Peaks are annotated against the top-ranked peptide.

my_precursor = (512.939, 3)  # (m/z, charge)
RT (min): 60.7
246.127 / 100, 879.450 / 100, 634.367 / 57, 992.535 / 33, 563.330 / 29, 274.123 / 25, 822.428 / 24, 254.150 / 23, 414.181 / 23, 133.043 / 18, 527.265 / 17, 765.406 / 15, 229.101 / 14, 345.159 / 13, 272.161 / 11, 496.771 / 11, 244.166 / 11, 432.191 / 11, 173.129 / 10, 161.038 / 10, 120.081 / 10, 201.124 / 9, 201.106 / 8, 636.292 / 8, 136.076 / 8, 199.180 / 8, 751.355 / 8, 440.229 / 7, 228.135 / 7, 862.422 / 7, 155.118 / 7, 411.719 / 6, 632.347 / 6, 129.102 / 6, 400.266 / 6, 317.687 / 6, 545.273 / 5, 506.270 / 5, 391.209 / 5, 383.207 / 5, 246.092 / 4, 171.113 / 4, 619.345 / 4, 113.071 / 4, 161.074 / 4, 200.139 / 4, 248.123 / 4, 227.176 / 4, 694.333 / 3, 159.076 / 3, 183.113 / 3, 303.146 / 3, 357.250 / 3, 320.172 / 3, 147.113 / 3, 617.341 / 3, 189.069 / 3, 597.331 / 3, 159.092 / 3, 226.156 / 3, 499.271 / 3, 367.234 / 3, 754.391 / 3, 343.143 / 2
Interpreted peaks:
  129.102 y1-H2O
  133.043 a1
  136.076 imm Y
  147.113 y1
  159.076 int. AS
  161.074 int. GM-CO
  171.113 int. LG
  173.129 int. SI-CO
  183.113 int. SI-H2O
  189.069 int. GM
  199.180 int. IL-CO
  201.124 int. SI
  226.156 y2-H2O
  227.176 int. IL
  228.135 int. LGG
  244.166 y2
  246.092 int. GGM
  246.127 a2
  254.150 int. IAS-H2O
  272.161 int. IAS
  274.123 b2
  317.687 y5++
  320.172 int. YR
  345.159 b3
  383.207 y6++
  391.209 int. AYR
  400.266 y3
  411.719 y7++
  414.181 b4-H2O
  432.191 b4
  440.229 y8++
  496.771 y9++
  527.265 b5-H2O
  545.273 b5
  563.330 y4
  617.341 y5-NH3
  632.347 y12++
  634.367 y5
  754.391 b8-H2O
  765.406 y6
  822.428 y7
  862.422 y8-NH3
  879.450 y8
  992.535 y9
Hits:
- C[+57.0215]IASILGGMAYRPK | 99%
Modified residues: carbamidomethylation on C1; Monoisotopic mass: 1535.7952 Da; Matched intensity: 86%; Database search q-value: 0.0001; Protein match: Potassium:proton antiporter (GQ588_08725, A0A857DH99); Location: 62-75; Organism: Dehalobacter restrictus; Order not fixed by the main ion series: C1-I2

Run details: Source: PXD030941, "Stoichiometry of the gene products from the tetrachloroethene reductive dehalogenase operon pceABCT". The sample is from Dehalobacter restrictus. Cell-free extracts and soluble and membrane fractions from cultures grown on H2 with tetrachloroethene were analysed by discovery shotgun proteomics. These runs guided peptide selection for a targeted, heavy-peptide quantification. The digesting enzyme was trypsin. The instrument was Orbitrap Exploris 480, and the fragmentation method was HCD.